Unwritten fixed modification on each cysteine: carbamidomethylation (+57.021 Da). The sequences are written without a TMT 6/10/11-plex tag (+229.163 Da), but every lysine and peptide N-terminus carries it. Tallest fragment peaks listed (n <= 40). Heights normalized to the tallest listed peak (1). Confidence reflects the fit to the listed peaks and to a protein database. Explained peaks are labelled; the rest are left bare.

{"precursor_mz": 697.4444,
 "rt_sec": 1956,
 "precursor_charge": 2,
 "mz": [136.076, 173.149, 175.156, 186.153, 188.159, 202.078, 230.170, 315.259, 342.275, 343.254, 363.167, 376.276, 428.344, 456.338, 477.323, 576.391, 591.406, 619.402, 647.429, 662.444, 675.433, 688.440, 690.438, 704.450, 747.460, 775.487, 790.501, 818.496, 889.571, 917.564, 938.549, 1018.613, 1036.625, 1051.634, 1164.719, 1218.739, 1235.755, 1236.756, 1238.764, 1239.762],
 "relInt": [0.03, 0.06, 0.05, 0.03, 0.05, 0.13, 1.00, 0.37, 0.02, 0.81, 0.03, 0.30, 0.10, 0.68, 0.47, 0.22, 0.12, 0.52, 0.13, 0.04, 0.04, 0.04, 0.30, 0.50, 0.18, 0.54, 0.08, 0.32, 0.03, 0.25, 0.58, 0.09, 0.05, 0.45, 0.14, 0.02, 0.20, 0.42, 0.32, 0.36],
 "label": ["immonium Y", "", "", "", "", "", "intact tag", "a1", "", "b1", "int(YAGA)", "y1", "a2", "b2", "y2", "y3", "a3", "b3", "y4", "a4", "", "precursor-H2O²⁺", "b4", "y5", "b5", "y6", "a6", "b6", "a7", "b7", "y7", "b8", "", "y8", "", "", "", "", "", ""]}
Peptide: LLYAGAVTK, confident
Modifications: only the fixed ones
Chemical formula: C60[13C]8H114N12[15N]2O16
Error: -0.3 ppm
Bond coverage: 8 of 8
Protein: Phosphoribosylamine--glycine ligase (purD, A0A411DLZ5)
Position in protein: 355-363
Stretches of unproven order: none

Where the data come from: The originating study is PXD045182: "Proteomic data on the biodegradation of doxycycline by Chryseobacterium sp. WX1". The origin of the sample is Chryseobacterium sp. P567. Sample details: strain: WX1; material: cells; time: 24 h; medium: doxycycline degradation medium. The peptides result from digestion with trypsin. Mass spectrometer: Orbitrap Exploris 480. Fragmentation method: HCD.